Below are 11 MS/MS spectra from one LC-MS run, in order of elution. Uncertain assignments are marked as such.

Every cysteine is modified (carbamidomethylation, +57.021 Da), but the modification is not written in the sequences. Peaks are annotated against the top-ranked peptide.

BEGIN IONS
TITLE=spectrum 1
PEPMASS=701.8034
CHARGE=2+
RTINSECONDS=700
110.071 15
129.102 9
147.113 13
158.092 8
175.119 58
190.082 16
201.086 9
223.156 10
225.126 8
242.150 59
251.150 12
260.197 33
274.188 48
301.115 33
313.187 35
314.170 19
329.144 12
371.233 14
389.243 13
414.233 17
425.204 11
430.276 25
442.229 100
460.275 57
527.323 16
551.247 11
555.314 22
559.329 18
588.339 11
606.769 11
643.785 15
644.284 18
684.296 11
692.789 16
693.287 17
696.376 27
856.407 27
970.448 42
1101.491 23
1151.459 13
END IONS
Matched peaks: y1 +R (175.12); y10 (1151.46); b2 +HL (251.15); y1-NH3 (158.09); a2 (223.16); precursor-NH3++ (692.79); imm H (110.07); precursor-NH3++ isotope (693.29)
Rank 1: HLQDMGENAACR with an M+1 precursor (35%); alternatively other (65%)

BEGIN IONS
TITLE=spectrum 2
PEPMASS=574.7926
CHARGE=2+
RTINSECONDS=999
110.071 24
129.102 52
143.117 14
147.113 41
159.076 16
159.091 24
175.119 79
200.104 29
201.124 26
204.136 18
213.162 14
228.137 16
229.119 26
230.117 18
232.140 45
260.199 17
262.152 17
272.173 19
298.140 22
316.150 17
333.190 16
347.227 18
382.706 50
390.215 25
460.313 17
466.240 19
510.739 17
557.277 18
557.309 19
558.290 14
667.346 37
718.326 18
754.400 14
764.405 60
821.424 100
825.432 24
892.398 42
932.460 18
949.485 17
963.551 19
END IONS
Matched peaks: y1 +R (175.12); y2 +G (232.14); y3 +T (333.19); y10 (892.40); a2 (129.10)
Rank 1: VGVGEGGTGTTGR with an M+1 precursor (40%); alternatively GPKRDEQYR (10%); alternatively other (50%)

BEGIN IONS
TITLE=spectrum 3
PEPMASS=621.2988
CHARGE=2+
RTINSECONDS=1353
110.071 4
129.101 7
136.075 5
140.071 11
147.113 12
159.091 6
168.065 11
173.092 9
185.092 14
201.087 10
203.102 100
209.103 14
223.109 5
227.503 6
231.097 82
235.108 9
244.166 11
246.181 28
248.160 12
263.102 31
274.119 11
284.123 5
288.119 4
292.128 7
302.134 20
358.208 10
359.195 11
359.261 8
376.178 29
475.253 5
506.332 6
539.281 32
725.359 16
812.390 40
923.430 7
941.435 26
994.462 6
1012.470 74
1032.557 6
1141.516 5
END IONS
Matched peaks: y1 +K (147.11); y2 +T (248.16); y4 +YQ (539.28); y5 +W (725.36); y6 +S (812.39); y7 +E (941.44); b2 +AE (201.09); y1-H2O (129.10); y3-H2O (358.21); y3-NH3 (359.20); y7-H2O (923.43); a2 (173.09); imm Y (136.08); imm W (159.09)
Rank 1: AEVESWYQTK with an M+1 precursor (99%)
Taxon: Bos taurus

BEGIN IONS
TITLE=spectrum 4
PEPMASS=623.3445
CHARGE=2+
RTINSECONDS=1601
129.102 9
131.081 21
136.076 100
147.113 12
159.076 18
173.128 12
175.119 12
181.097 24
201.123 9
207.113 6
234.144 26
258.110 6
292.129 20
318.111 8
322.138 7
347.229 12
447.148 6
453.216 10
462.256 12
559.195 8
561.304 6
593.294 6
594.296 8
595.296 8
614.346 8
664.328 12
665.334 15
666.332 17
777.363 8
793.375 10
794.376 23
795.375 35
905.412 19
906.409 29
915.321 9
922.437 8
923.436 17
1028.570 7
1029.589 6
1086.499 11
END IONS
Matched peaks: y1 +R (175.12); y8 (1029.59)
Rank 1: TNEEKEILIR with an M+1 precursor (50%); alternatively other (50%)

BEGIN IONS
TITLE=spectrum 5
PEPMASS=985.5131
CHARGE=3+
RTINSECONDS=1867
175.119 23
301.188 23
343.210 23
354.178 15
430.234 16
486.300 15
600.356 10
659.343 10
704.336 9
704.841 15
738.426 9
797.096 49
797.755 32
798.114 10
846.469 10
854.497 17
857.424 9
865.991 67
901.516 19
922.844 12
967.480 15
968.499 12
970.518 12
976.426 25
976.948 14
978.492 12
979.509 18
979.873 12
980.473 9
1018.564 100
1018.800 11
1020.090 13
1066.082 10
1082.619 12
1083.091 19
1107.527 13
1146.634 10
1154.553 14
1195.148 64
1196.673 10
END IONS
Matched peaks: y1 +R (175.12); y8 (854.50); y14++ (738.43); y17++ +PAS (865.99); y18++ +A (901.52); y20++ +PH (1018.56); y23++ +GAQ (1146.63); y24++ +P (1195.15); precursor-NH3+++ (979.51); PGAQ internal (354.18)
Rank 1: TSAGTFPGAQPHAPASPSLPARPPPPPPPR with an M+1 precursor (90%)
Taxon: Bos taurus

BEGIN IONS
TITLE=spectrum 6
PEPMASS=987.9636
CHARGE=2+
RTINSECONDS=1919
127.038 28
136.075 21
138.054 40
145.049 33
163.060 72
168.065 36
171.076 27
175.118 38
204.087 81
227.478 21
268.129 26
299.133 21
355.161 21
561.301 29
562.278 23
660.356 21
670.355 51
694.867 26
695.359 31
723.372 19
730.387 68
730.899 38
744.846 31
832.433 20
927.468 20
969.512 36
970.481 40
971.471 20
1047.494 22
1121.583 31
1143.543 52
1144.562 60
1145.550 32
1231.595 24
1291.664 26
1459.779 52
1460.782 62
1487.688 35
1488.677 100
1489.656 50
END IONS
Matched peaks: y1 +R (175.12); y5 (562.28); y11 (1143.54); y14 +PCS (1487.69); y9-H2O (971.47)
Rank 1: VLDGTPCSPGAQDLCVAGR with an M+2 precursor (60%); alternatively other (40%)

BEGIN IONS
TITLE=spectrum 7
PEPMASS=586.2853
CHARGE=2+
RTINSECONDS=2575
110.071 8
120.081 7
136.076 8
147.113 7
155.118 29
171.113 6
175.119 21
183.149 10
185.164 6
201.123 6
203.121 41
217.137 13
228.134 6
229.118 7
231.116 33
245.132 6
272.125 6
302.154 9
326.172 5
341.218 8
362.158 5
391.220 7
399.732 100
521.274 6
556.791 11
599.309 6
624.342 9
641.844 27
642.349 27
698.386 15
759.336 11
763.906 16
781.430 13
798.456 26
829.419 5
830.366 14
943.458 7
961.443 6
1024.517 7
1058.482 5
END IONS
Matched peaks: y1 +R (175.12); y4 +WTH (599.31); y6 +AC (830.37); y7 +I (943.46); y8 +D (1058.48); b2 +LD (229.12); b6 (759.34); a2 (201.12); imm H (110.07)
Rank 1: LDIACWTHR (99%)

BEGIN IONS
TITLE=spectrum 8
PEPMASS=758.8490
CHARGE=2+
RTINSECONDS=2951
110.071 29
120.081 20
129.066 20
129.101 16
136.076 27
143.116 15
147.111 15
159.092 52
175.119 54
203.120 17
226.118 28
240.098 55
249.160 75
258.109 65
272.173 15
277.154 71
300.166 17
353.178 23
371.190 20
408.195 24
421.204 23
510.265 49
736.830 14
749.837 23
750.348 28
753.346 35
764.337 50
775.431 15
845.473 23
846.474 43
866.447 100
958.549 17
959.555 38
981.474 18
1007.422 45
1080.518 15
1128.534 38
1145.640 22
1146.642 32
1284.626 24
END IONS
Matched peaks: -
Rank 1: none found

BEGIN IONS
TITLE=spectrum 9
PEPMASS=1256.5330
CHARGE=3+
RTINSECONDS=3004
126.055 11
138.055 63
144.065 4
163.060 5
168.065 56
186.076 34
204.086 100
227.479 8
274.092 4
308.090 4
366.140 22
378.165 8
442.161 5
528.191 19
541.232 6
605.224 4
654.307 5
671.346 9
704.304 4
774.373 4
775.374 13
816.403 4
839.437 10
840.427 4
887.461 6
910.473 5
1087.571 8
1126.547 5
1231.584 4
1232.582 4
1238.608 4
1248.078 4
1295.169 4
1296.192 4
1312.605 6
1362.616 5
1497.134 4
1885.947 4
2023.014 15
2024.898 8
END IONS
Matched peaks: y7 (671.35); y9 +PA (839.44); y10 +A (910.47); y12 +SE (1126.55); y14 +GE (1312.61); b7 (775.37); b11 (1231.58); b12 +M (1362.62); b11 isotope (1232.58)
Rank 1: REAPYGTPPFDMPDFEDDGGPYGESEAPAPSGPGTR with an M+1 precursor (60%); alternatively other (40%)

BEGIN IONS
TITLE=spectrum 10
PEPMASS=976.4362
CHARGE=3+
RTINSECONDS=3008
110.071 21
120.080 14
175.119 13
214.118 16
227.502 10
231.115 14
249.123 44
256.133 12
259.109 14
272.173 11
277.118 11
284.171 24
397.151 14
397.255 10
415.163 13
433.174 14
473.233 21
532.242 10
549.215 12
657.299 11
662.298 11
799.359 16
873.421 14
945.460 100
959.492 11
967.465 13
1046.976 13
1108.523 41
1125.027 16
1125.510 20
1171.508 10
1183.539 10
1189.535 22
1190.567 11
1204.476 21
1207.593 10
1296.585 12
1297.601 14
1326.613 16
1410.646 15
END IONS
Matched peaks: y2 +HK (284.17); y3 +L (397.26); y7 (945.46); y7++ (473.23); y8 +Y (1108.52); y9 +V (1207.59); y17++ (1046.98); y20++ +EGV (1189.54); b2 +EF (277.12); b11 (1204.48); y9-NH3 (1190.57); b2-H2O (259.11); b4-H2O (433.17); b5-H2O (532.24); a2 (249.12); NV internal (214.12); PCYQ internal (549.22); PCYQL internal (662.30); PCYQLH internal (799.36); imm H (110.07); imm F (120.08)
Rank 1: EFSSVEGVSMEPGTFNVYPCYQLHK and a sodium ion in place of a proton (+21.982 Da), position not fixed by the fragments (40%); alternatively other (60%)

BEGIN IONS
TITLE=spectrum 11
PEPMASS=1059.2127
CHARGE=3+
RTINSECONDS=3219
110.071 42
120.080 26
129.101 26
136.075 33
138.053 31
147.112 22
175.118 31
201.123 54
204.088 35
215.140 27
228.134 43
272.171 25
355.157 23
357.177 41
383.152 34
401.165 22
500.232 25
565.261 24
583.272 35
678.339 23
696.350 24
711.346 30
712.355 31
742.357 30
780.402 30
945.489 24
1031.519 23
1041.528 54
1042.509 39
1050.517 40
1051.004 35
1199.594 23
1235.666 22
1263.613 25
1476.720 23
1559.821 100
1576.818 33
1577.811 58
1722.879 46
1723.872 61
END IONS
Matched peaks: y1 +K (147.11); y9 (1050.52); y14 (1559.82); y14++ (780.40); y15 +Y (1722.88); b4 (401.17); b5 +V (500.23); y1-H2O (129.10); y8-H2O (945.49); b4-H2O (383.15); b6-H2O (583.27); b7-H2O (696.35); a2 (201.12); imm Y (136.08); y15 isotope (1723.87)
Rank 1: EVGDVTIVVNN(+0.98)AGAIYPADLLSTKDEEITK (20%); alternatively EVGDVTIVVN(+0.98)NAGAIYPADLLSTKDEEITK (20%); alternatively EVGDVTIVVNNAGAIYPADLLSTKDEEITK with an M+1 precursor (10%); alternatively other (50%)

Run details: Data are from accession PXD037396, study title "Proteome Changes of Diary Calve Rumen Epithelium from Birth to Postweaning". Organism of origin: Bos taurus. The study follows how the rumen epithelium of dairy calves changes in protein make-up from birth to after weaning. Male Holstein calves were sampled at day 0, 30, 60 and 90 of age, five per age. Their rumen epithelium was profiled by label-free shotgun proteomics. Sample details: strain: Holstein; material: rumen epithelium. Digestion enzyme: trypsin. Spectra were acquired by HCD fragmentation; the instrument was Q Exactive HF.